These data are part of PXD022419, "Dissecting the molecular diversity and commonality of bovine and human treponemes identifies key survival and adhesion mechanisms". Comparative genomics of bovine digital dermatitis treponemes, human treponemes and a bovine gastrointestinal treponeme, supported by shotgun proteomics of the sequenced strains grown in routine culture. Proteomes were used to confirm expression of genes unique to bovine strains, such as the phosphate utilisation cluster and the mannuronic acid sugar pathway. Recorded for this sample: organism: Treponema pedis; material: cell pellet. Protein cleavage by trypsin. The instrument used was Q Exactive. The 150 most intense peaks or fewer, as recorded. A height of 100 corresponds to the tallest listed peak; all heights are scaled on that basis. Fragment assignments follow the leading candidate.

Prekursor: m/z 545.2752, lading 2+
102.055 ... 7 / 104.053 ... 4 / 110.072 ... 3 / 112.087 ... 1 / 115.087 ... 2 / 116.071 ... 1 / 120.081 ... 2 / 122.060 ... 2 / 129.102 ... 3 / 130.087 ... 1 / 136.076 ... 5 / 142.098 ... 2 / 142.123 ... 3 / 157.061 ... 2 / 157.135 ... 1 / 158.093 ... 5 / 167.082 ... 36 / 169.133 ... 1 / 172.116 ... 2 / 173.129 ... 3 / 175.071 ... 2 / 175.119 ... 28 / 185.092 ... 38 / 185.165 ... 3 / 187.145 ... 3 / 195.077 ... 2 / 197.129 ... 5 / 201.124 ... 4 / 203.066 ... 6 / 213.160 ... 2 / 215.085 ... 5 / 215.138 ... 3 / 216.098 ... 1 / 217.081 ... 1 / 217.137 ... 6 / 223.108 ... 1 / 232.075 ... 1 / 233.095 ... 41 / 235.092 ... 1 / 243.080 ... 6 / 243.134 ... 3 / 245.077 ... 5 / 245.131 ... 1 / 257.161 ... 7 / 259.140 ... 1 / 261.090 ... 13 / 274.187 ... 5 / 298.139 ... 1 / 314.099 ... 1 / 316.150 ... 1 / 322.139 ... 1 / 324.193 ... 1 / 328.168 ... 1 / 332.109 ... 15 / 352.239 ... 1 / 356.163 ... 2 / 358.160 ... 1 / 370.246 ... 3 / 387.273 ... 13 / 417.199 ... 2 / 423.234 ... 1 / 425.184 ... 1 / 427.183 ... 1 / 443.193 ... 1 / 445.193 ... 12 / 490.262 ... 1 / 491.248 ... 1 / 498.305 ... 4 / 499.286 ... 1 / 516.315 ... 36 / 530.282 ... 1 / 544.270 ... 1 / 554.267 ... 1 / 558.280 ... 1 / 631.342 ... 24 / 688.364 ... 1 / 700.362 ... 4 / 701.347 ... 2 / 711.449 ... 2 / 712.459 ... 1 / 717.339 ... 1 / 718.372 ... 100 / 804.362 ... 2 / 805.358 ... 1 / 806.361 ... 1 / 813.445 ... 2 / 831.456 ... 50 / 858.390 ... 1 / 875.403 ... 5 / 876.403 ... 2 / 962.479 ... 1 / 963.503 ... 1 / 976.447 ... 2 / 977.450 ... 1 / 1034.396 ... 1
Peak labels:
m/z 104.053: M immonium
m/z 112.087: R-NH3 immonium
m/z 120.081: F immonium
m/z 136.076: Y immonium
m/z 158.093: y1-NH3
m/z 175.119: y1
m/z 187.145: a2
m/z 197.129: b2-H2O
m/z 215.138: b2
m/z 259.140: y2-NH3
m/z 423.234: y3
m/z 554.267: y4
m/z 717.339: y5
m/z 804.362: y6
m/z 858.390: y7-NH3
m/z 875.403: y7
m/z 876.403: y7 13C
m/z 976.447: y8
m/z 977.450: y8 13C
Rank 1: LTASYMFTR, probability 90%
PTMs: none
Elemental formula: C49H76N12O14S
Error: +3.1 ppm
Share of listed intensity explained: 13%
Cleavages seen: 7 of 8
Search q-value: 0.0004
Source protein: Outer membrane protein beta-barrel domain-containing protein (TPE_1439, S6A8J4)
Measured neutral mass: 1088.536 Da
Stretches of unproven order: F7-T8
Another precursor seems to contribute: EMISDELVR, charge 2, m/z 546.28; its peaks: b2 261.090, y2 274.187, y3 387.273, y4 516.315, y5 631.342, y6 718.372, y7 831.456